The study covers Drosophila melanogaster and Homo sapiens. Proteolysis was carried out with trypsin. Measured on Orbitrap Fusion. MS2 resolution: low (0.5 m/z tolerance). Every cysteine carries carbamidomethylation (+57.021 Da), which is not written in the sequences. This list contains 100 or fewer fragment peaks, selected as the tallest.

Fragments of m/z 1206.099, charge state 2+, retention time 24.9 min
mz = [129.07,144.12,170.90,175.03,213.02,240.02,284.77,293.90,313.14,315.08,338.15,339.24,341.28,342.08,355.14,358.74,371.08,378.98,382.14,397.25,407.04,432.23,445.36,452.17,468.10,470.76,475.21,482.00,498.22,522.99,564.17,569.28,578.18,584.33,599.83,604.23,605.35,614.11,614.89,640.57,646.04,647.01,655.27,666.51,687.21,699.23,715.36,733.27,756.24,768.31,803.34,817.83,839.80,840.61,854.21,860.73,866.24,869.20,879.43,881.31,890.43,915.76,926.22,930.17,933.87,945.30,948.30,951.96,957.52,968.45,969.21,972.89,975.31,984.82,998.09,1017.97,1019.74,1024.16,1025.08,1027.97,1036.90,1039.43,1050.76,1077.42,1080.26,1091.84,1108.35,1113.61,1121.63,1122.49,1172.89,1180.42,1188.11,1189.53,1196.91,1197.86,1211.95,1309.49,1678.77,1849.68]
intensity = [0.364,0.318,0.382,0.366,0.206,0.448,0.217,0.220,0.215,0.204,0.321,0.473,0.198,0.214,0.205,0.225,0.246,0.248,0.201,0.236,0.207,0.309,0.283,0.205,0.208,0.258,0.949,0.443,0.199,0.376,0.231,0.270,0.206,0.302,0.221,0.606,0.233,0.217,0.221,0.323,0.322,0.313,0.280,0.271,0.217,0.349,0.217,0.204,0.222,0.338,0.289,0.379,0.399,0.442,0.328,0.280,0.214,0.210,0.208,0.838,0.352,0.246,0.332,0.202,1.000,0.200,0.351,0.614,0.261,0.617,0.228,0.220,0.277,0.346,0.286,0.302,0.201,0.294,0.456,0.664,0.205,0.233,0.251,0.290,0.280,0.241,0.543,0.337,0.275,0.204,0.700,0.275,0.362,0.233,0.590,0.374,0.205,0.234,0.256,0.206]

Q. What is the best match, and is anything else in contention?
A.
1. GISVSTSTPSADQVLNHLEHYR (prob. 99%)

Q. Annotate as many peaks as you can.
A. {"175.03": "y(1)", "240.02": "b(3)-H2O", "338.15": "y(2)", "339.24": "b(4)-H2O", "475.21": "y(3)", "604.23": "y(4)", "605.35": "y(4) isotope", "715.36": "b(8)-H2O", "733.27": "b(8)", "839.80": "y(14)^2+", "890.43": "y(15)^2+", "933.87": "y(16)^2+", "968.45": "y(7)", "1027.97": "y(18)^2+", "1077.42": "y(19)^2+", "1196.91": "prec-H2O^2+", "1678.77": "y(14)"}

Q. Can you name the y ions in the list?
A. y1, y2, y3, y4, y7, y14, y15, y16, y18 and y19.

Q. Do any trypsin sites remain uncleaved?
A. Zero.

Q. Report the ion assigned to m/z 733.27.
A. m/z 733.27 is labelled b(8), which refers to the first 8 residues (GISVSTST), charge 1+.

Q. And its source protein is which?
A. Integrator complex subunit 3 (IntS3, Q7PLS8, Drosophila melanogaster), residues 930 to 951.